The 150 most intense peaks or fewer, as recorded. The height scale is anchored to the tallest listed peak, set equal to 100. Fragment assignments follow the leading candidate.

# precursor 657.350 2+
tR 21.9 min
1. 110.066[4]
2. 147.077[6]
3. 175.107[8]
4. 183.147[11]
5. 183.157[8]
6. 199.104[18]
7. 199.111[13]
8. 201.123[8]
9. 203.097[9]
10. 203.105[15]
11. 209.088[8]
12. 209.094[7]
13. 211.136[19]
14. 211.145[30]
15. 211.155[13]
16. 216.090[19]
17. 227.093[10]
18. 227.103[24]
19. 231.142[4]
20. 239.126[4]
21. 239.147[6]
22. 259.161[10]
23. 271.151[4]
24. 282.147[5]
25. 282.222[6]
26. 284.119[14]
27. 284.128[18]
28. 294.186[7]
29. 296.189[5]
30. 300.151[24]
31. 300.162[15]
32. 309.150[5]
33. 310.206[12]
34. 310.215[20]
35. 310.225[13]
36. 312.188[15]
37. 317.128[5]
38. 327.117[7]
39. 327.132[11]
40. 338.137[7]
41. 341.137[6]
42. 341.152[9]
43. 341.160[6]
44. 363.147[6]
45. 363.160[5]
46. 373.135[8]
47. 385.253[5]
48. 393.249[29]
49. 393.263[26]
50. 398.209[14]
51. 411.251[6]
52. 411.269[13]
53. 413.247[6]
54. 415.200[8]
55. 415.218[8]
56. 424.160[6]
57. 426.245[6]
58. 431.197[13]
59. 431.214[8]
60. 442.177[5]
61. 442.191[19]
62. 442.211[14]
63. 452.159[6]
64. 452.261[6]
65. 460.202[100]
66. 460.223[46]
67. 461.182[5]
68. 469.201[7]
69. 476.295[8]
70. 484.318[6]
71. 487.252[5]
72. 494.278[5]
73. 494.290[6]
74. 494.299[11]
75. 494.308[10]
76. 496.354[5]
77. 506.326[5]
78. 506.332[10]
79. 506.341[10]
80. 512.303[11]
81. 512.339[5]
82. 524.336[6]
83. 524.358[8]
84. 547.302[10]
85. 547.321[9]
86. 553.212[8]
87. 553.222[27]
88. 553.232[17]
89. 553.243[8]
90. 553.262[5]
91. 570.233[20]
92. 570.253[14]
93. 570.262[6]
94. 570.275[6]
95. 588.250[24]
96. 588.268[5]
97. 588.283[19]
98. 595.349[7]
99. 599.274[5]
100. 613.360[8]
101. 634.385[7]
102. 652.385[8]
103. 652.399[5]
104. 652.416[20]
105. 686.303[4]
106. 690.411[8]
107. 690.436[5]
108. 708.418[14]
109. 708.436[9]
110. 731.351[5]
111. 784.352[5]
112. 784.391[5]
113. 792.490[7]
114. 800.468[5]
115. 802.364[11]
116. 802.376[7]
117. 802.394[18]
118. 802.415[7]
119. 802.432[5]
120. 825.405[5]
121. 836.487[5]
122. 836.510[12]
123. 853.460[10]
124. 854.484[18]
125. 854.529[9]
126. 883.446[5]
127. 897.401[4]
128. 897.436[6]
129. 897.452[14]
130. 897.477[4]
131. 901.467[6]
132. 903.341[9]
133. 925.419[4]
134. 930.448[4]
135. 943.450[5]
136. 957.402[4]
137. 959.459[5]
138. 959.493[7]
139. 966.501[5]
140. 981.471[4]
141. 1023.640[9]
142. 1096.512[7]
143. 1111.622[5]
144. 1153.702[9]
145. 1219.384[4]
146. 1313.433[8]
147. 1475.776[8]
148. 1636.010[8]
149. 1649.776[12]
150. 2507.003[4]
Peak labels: 363.15 (y4), 460.20 (y5), 588.27 (y6), 802.39 (y8), 901.47 (y9), 203.11 (b2), 300.15 (b3), 413.25 (b4), 512.30 (b5), 613.36 (b6), 854.48 (b8), 442.19 (y5-H2O), 570.25 (y6-H2O), 784.39 (y8-H2O), 883.45 (y9-H2O), 282.15 (b3-H2O), 494.30 (b5-H2O), 595.35 (b6-H2O), 708.44 (b7-H2O), 836.49 (b8-H2O), 175.11 (a2), 310.22 (int PLV), 652.40 (int PLVTIQ)
Best match: TTPLVTIQPEGGT
Estimated probability: 99%
Not ruled out: none found
Modifications: none
Bonds covered: 8 of 12
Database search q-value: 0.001
Species: Homo sapiens
Neutral mass: 1312.685 Da

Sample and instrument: Origin (species): Homo sapiens. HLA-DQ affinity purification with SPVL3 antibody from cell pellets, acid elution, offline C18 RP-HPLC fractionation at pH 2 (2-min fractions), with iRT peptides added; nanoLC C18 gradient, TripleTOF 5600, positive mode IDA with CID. Experimental condition: run type: fraction series; strain: IHW09052; material: HLA-homozygous B lymphoblastoid cells; medium: RPMI with 15% fetal bovine serum and sodium pyruvate; extract: HLA-DQ-bound peptides (SPVL3 antibody affinity eluate); fraction: RP-HPLC fraction 20. Note that the peptides were measured with no protease digestion. Source instrument: TripleTOF 5600.